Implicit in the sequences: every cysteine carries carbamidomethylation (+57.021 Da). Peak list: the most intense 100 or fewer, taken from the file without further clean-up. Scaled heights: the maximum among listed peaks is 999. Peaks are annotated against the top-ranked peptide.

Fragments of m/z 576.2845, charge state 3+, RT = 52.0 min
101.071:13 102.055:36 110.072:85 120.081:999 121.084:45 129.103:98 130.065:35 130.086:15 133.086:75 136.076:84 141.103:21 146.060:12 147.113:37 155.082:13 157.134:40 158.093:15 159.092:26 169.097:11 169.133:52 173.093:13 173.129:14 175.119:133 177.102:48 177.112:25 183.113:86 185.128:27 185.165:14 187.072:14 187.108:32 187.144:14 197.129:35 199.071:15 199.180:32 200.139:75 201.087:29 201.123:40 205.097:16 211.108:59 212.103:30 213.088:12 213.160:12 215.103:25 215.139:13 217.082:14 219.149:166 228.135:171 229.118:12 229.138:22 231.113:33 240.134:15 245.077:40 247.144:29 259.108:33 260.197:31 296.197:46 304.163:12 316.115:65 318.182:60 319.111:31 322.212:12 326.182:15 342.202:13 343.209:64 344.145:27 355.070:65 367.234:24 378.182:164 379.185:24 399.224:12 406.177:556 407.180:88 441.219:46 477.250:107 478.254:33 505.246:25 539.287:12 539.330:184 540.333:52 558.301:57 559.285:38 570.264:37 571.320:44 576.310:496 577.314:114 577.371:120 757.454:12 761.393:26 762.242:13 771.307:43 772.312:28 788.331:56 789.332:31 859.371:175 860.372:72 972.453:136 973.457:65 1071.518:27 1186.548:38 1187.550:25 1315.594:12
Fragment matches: 175.119 (y1 +R) | 304.163 (y2 +E) | 441.219 (y3 +H) | 570.264 (y4 +E) | 788.331 (y5 +W(diox)) | 859.371 (y6 +A) | 972.453 (y7 +L) | 1071.518 (y8 +V) | 1186.548 (y9 +D) | 1315.594 (y10 +E) | 228.135 (b2 +IN) | 158.093 (y1-NH3) | 771.307 (y5-NH3) | 211.108 (b2-NH3) | 200.139 (a2) | 316.115 (int AED) | 344.145 (int EDV) | 399.224 (int DVLA) | 102.055 (imm E) | 110.072 (imm H) | 159.092 (imm W) | 229.138 (b2+i) | 772.312 (y5-NH3+i) | 789.332 (y5+i) | 860.372 (y6+i) | 973.457 (y7+i) | 1187.550 (y9+i)
Peptide candidates:
* INLAEDVLAW(diox)EHER, 0.90
Elemental formula: C75H115N21O26 | Monoisotopic mass: 1725.8322 Da | Cleavages seen: 11 of 13 | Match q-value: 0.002 | Protein's organism: Homo sapiens

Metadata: The sample: material: SDS-PAGE gel band of immunoprecipitate; treatment: immunoprecipitation with monoclonal antibody; extract: antibody pull-down, in-gel digest. Protein cleavage by trypsin. Fragmentation method: HCD.